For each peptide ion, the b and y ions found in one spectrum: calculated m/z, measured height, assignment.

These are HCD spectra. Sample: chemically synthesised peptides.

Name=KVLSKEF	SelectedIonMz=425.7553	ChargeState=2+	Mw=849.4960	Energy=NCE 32
m/z intensidad asignación
166.086 85 y1
228.171 20 b2
295.129 10 y2
341.255 15 b3
343.216 10 b6^2
423.224 80 y3
428.287 30 b4
510.256 80 y4
556.382 20 b5
623.340 100 y5
685.424 10 b6
722.408 50 y6

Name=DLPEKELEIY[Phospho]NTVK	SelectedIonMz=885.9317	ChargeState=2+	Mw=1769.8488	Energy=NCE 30
m/z intensidad asignación
147.113 8 y1
229.118 3 b2
246.181 2 y2
347.229 3 y3
461.272 3 y4
658.828 19 y10^2
704.302 12 y5
712.351 7 b6
771.876 100 y12^2
817.386 12 y6
825.435 3 b7
828.418 27 y13^2
946.428 6 y7
1059.512 19 y8
1188.555 16 y9
1316.650 9 y10
1542.745 6 y12

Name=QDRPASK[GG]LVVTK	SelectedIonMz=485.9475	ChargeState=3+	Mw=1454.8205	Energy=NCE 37
m/z intensidad asignación
147.113 57 y1
244.093 3 b2
248.160 100 y2
347.229 51 y3
400.194 8 b3
446.297 44 y4
559.381 38 y5
568.284 14 b5
606.875 3 y10^2
655.316 69 b6
664.388 5 y11^2
801.519 2 y6
888.551 2 y7
897.454 8 b7

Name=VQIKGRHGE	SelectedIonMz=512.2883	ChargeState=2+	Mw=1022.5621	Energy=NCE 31
m/z intensidad asignación
148.060 19 y1
228.134 95 b2
341.218 12 b3
342.141 8 y3
342.183 7 y6^2
398.725 39 y7^2
410.251 10 b7^2
438.762 8 b8^2
462.754 34 y8^2
555.263 53 y5
682.436 5 b6
683.358 71 y6
796.442 100 y7
924.501 4 y8

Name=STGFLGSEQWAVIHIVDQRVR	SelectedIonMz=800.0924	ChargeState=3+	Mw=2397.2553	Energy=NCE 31
m/z intensidad asignación
175.119 8 y1
189.087 10 b2
246.108 8 b3
279.677 4 y4^2
393.177 9 b4
506.261 1 b5
511.796 2 y8^2
558.347 25 y4
568.338 3 y9^2
617.873 3 y10^2
653.391 8 y11^2
673.374 2 y5
746.431 10 y12^2
772.442 2 y6
810.460 12 y13^2
874.981 9 y14^2
885.526 2 y7
918.497 20 y15^2
947.008 100 y16^2
1003.550 41 y17^2
1022.585 3 y8
1077.084 5 y18^2
1105.595 15 y19^2
1135.669 1 y9

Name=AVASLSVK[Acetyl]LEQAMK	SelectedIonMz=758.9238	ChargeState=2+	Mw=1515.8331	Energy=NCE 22
m/z intensidad asignación
147.113 27 y1
171.113 17 b2
242.150 14 b3
278.153 14 y2
329.182 14 b4
349.190 21 y3
442.266 18 b5
477.249 23 y4
529.298 11 b6
538.294 5 y9^2
594.836 5 y10^2
606.292 29 y5
620.351 1 b12^2
628.366 7 b7
638.352 26 y11^2
673.871 30 y12^2
719.376 36 y6
723.405 2 y13^2
798.472 12 b8
889.481 68 y7
911.556 10 b9
988.550 34 y8
1040.599 12 b10
1075.582 100 y9
1168.657 11 b11
1188.666 18 y10
1239.694 13 b12
1275.698 24 y11
1346.735 18 y12
1370.735 12 b13

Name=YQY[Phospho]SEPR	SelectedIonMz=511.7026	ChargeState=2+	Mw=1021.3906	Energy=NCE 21
m/z intensidad asignación
175.119 3 y1
272.172 49 y2
292.129 48 b2
401.214 3 y3
430.171 30 y6^2
488.246 18 y4
535.159 14 b3
622.191 3 b4
731.276 100 y5
751.233 20 b5
859.335 7 y6

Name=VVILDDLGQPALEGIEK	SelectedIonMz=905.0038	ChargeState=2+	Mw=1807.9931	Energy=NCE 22
m/z intensidad asignación
147.113 3 y1
199.144 15 b2
276.155 8 y2
312.228 24 b3
389.239 2 y3
425.312 9 b4
446.261 14 y4
540.339 9 b5
575.304 12 y5
655.366 21 b6
688.388 6 y6
749.393 13 y14^2
759.425 2 y7
768.450 23 b7
805.935 29 y15^2
825.472 10 b8
855.470 2 y16^2
856.477 100 y8
953.530 38 b9
984.536 14 y9
1041.557 52 y10
1121.620 2 b11
1154.642 10 y11
1234.704 4 b12
1269.668 11 y12
1363.747 4 b13
1384.695 23 y13
1497.780 13 y14
1533.852 2 b15
1610.864 4 y15
1662.895 1 b16

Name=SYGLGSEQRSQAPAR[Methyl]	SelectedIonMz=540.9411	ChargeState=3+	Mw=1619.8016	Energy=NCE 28
m/z intensidad asignación
251.103 10 b2
308.124 15 b3
464.260 6 y8^2
528.781 3 y9^2
572.297 7 y10^2
600.808 57 y11^2
657.350 12 y12^2
685.860 100 y13^2
767.392 1 y14^2

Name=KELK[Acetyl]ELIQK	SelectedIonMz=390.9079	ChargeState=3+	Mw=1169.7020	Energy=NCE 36
m/z intensidad asignación
147.113 69 y1
258.145 96 b2
275.171 32 y2
371.229 31 b3
388.255 100 y3
501.340 16 y4
541.334 24 b4
670.377 21 b5

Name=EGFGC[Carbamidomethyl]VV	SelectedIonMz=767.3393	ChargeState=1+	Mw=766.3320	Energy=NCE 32
m/z intensidad asignación
187.071 41 b2
217.155 97 y2
334.140 90 b3
377.185 100 y3
391.161 97 b4
551.192 83 b5
650.260 38 b6